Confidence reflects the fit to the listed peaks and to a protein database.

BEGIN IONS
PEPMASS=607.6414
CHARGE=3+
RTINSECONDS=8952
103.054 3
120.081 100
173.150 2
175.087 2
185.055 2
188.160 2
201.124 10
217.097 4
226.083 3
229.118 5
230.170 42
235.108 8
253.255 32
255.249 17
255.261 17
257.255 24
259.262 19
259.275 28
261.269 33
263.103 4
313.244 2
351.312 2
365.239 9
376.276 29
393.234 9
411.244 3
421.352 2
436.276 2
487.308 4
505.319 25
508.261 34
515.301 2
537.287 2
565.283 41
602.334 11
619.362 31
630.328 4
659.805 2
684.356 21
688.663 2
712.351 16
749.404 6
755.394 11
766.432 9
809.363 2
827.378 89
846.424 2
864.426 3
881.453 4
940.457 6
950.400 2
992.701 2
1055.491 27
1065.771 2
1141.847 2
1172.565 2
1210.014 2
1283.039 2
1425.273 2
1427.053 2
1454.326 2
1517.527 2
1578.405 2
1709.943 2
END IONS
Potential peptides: {"(+229.16)-YN(+0.98)GFDLDFNEK(+229.16)": "high, 99%"}
Modified residues: a TMT 6/10/11-plex tag on the N-terminus, deamidation on N2 and a TMT 6/10/11-plex tag on K11
Formula: C78[13C]8H123N15[15N]2O26
Theoretical neutral mass: 1819.9034 Da
Mass error: -0.6 ppm
Organism: Mytilus galloprovincialis
Observed mass: 1819.902 Da
Marked peaks:
376.276,y1 +K(+229.16)
505.319,y2 +E
619.362,y3 +N
766.432,y4 +F
881.453,y5 +D
393.234,b1 +(+229.16)-Y
508.261,b2 +N(+0.98)
565.283,b3 +G
712.351,b4 +F
827.378,b5 +D
940.457,b6 +L
1055.491,b7 +D
487.308,y2-H2O
602.334,y3-NH3
749.404,y4-NH3
864.426,y5-NH3
809.363,b5-H2O
365.239,a1
537.287,a3
684.356,a4
201.124,internal DL-CO
229.118,internal DL
235.108,internal FD-CO
263.103,internal FD
120.081,immonium F
230.170,tag ion

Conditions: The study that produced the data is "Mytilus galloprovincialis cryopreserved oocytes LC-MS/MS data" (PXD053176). The sample derives from Mytilus galloprovincialis. The digest was prepared with trypsin. Measurements were performed with LTQ Orbitrap Elite as the instrument.